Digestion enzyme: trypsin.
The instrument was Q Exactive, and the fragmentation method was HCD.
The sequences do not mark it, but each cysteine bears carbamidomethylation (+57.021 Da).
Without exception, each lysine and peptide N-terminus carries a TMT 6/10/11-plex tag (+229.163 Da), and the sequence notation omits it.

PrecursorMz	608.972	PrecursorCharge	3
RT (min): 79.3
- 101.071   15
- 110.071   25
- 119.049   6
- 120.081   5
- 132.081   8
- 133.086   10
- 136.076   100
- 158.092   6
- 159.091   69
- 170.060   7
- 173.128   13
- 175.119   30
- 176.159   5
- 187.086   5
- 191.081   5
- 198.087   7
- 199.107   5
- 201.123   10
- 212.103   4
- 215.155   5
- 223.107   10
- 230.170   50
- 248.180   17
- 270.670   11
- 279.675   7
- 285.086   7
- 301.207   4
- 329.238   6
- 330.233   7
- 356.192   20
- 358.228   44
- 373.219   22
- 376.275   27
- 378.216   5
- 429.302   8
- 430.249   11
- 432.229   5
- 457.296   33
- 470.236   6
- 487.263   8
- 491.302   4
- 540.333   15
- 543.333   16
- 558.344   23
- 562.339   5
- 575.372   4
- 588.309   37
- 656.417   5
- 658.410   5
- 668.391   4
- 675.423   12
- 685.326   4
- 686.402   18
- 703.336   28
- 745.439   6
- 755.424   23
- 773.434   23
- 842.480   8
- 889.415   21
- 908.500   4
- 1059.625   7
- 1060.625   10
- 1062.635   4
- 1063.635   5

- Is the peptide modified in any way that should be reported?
  None.

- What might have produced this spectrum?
  * QVTQSYWDTNPTR [99%]

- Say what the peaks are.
  101.07 Imm-Q, 136.08 Imm-Y, 158.09 y(1)-NH3, 159.09 Imm-W, 173.13 int. VT-CO, 175.12 y(1), 199.11 int. PT, 201.12 int. VT, 212.10 int. NP, 230.17 tag ion, 330.23 a(1), 356.19 y(3)-NH3, 358.23 b(1), 373.22 y(3), 429.30 a(2), 457.30 b(2), 470.24 y(4)-NH3, 487.26 y(4), 540.33 b(3)-H2O, 558.34 b(3), 588.31 y(5), 658.41 a(4), 668.39 b(4)-H2O, 685.33 y(6)-H2O, 686.40 b(4), 703.34 y(6), 745.44 a(5), 755.42 b(5)-H2O, 773.43 b(5), 889.42 y(7)

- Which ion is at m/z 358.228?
  Ion: b(1). m/z: 358.228. Corresponds to the first residue (Q), charge 1+.